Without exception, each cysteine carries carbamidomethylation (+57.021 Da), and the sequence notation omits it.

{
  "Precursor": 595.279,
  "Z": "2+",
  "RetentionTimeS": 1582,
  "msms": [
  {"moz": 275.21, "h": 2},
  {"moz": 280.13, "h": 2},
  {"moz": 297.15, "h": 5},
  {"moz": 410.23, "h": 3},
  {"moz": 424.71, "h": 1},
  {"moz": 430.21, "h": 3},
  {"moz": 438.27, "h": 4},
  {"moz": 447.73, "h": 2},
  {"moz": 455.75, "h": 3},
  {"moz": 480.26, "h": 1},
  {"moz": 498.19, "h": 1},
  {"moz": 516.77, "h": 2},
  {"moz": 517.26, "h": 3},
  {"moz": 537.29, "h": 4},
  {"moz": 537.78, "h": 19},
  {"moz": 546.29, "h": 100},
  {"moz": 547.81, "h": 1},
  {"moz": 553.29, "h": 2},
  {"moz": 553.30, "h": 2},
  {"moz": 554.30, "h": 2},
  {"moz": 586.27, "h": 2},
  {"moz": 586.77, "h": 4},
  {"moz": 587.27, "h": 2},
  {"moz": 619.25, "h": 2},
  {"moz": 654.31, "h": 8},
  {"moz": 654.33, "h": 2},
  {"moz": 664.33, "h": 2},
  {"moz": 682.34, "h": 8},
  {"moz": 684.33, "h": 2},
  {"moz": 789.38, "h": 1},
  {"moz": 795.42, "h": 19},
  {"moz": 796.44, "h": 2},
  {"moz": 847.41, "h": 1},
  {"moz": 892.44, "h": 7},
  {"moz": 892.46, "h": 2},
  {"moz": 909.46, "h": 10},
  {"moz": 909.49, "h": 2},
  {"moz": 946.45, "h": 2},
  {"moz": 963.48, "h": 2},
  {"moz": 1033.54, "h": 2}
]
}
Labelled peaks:
parent-H3PO4^2+ 546.29
y6 795.42
y7 909.46
y5 682.34
b6-H3PO4 654.31
y7-NH3 892.44
b3-H3PO4 297.15
y3 438.27
b4-H3PO4 410.23
parent-H2O^2+ 586.27
b5-H2O 619.25
y2 275.21
y4 553.30
y5-H2O 664.33
Match: S(ph)LNLEDYKK 99%
Elemental formula: C49H81N12O20P; Calculated mass: 1188.5428 Da; Matched intensity: 71%; Bond coverage: 6 of 8; From protein: RNA polymerase-associated protein RTF1 homolog (RTF1, Q92541)

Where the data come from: Biological source: Homo sapiens. The sample: strain: HEK293T; material: cell lysate; extract: TiO2 phosphopeptide enrichment. Cleavage enzyme: trypsin.